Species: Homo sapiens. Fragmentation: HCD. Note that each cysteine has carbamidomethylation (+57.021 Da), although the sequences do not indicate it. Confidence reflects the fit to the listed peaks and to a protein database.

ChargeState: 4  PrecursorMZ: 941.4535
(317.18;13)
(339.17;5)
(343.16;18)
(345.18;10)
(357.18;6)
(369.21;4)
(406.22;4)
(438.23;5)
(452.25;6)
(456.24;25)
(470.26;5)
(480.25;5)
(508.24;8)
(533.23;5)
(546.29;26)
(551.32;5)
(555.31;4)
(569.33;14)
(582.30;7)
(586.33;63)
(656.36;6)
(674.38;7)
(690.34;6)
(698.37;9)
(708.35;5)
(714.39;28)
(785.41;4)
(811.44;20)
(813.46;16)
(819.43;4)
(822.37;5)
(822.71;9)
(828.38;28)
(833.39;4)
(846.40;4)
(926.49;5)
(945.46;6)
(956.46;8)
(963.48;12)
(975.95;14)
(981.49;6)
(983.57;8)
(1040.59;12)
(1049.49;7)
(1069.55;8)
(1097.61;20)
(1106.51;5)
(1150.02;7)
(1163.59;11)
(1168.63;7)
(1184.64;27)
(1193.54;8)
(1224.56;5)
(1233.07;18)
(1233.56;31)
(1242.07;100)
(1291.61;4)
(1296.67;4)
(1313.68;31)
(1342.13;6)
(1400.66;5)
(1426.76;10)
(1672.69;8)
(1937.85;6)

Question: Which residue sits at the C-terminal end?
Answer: Lysine, K.

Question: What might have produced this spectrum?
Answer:
#1 SSGLYSLSSVVTVPSSNFGTQTYTCNVDHKPSNTK | high, 99%

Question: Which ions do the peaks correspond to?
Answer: a4 317.18 | b4 345.18 | y7++ 406.22 | a5 480.25 | b5 508.24 | internal PSSNF 533.23 | y5 546.29 | y6 674.38 | b7-H2O 690.34 | b7 708.35 | y7 811.44 | y22+++ 828.38 | b10-H2O 963.48 | y17++ 975.95 | b10 981.49 | y18++ 1049.49 | y19++ 1106.51 | y20++ 1150.02 | b12-H2O 1163.59 | y21++ 1193.54 | y22-NH3++ 1233.56 | y22++ 1242.07 | y23++ 1291.61 | y24++ 1342.13 | y12 1400.66

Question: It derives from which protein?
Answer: Immunoglobulin heavy constant gamma 2 (IGHG2, P01859), residues 59 to 93.

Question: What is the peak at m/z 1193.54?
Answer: m/z: 1193.54 | Ion: y21++ | Description: the last 21 residues (SSNFGTQTYTCNVDHKPSNTK), charge 2+

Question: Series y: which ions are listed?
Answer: y5, y6, y7, y12, y17, y18, y19, y20, y21, y22, y23 and y24.

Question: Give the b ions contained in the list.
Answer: b4, b5, b7 and b10.